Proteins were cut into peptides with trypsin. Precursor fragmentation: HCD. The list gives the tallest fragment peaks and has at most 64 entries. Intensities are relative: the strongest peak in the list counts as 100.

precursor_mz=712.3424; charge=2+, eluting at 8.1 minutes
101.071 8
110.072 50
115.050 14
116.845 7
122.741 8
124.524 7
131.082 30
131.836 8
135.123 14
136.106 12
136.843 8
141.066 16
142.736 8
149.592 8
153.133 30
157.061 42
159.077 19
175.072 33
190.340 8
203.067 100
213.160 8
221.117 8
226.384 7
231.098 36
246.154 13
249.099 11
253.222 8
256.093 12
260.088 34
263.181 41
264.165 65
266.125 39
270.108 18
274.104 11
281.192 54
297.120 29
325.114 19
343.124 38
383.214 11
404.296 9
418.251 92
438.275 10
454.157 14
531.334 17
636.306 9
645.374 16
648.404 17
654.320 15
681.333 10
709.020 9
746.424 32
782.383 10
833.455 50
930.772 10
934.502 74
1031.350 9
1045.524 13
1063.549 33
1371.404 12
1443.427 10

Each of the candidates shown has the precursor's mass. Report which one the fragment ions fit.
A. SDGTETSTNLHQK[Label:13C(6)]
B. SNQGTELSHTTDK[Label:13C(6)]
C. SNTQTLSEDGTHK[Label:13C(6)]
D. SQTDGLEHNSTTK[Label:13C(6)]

Option: A; peptide: SDGTETSTNLHQK[Label:13C(6)]. Matched ions (b and y): 11 for A, 1 for B, 1 for C and 1 for D.

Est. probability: 99%
Fragment ions: 153.133 (y1 +K[Label:13C(6)]); 281.192 (y2 +Q); 418.251 (y3 +H); 531.334 (y4 +L); 645.374 (y5 +N); 746.424 (y6 +T); 833.455 (y7 +S); 934.502 (y8 +T); 1063.549 (y9 +E); 203.067 (b2 +SD); 260.088 (b3 +G); 135.123 (y1-H2O); 136.106 (y1-NH3); 263.181 (y2-H2O); 264.165 (y2-NH3); 343.124 (b4-H2O); 175.072 (a2); 131.082 (internal GT-CO); 141.066 (internal GT-H2O); 159.077 (internal GT); 231.098 (internal TE); 256.093 (internal DGT-H2O); 266.125 (internal HQ); 274.104 (internal DGT); 101.071 (imm Q); 110.072 (imm H)